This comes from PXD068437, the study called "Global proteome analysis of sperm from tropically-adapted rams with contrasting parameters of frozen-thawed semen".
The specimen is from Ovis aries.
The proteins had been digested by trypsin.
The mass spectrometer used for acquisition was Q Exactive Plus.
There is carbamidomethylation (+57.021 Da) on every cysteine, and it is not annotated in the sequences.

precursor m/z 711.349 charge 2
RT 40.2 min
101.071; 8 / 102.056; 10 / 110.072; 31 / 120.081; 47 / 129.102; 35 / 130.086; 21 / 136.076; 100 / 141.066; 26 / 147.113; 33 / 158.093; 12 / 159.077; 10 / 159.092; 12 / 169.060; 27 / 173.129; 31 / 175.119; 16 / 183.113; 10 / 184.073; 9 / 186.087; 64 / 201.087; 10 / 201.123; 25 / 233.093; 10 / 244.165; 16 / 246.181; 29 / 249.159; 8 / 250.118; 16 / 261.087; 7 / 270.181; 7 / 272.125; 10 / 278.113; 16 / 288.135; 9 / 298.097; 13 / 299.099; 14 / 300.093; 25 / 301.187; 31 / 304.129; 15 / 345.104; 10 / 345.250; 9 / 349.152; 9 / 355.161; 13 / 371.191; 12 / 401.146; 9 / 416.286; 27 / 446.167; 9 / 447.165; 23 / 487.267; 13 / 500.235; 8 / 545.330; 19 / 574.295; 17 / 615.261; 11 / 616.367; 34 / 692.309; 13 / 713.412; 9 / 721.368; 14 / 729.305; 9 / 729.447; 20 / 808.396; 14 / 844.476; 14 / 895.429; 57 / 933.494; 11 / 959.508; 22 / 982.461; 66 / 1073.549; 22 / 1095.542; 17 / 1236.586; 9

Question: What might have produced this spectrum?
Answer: ANYNDDLAEAVVK
Confidence: 99%
Next best: n/a

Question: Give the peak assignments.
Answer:
147.113  y1
246.181  y2
345.250  y3
416.286  y4
545.330  y5
616.367  y6
729.447  y7
844.476  y8
959.508  y9
1073.549  y10
186.087  b2
349.152  b3
129.102  y1-H2O
130.086  y1-NH3
169.060  b2-NH3
446.167  b4-NH3
158.093  a2
270.181  internal AVV
272.125  internal AEA
345.104  internal NDD
371.191  internal AEAV
102.056  imm. E
136.076  imm. Y

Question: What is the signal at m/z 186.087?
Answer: It is b2 at m/z 186.087: the first 2 residues (AN), charge 1+.

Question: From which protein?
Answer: Sperm-associated antigen 6 (JEQ12_004159, A0A836A3B8), residues 69 to 81; number of other genes with the same peptide: 1.

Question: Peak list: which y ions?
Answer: y1, y2, y3, y4, y5, y6, y7, y8, y9 and y10.